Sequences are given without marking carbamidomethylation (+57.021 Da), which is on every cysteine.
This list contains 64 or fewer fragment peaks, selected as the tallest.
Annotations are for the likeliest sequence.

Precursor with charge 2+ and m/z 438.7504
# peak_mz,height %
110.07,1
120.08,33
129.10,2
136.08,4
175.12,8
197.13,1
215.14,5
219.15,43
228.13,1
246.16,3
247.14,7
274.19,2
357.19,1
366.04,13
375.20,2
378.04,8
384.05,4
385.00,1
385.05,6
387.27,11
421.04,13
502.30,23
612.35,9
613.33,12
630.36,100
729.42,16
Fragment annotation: 630.36 (y5), 219.15 (a2), 120.08 (imm F), 502.30 (y4), 729.42 (y6), 613.33 (y5-NH3), 387.27 (y3), 612.35 (y5-H2O), 175.12 (y1), 247.14 (b2), 375.20 (b3), 274.19 (y2), 228.13 (int. VQ)
Best hit: FVQDLVR 0.99
PTMs: none | Elemental formula: C40H65N11O11 | Precursor mass error: -0.3 ppm | Explained intensity: 81% | Bonds covered: 6 of 6 | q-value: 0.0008 | Protein match: Death-associated protein kinase 3 (DAPK3, O43293) | Location: 433-439 | Organism: Homo sapiens | Neutral mass: 875.486 Da

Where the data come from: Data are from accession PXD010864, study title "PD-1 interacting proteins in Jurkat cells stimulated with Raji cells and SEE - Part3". The biological material was derived from Homo sapiens. Sample conditions: strain: Jurkat T cells with Raji B cells; material: cell lysate; extract: Strep-Tactin affinity purification of PD-1 complexes. Digest: trypsin. Spectra were acquired on Orbitrap Fusion Lumos. Fragment m/z values are singly charged equivalents where a charge could be assigned, and as recorded otherwise.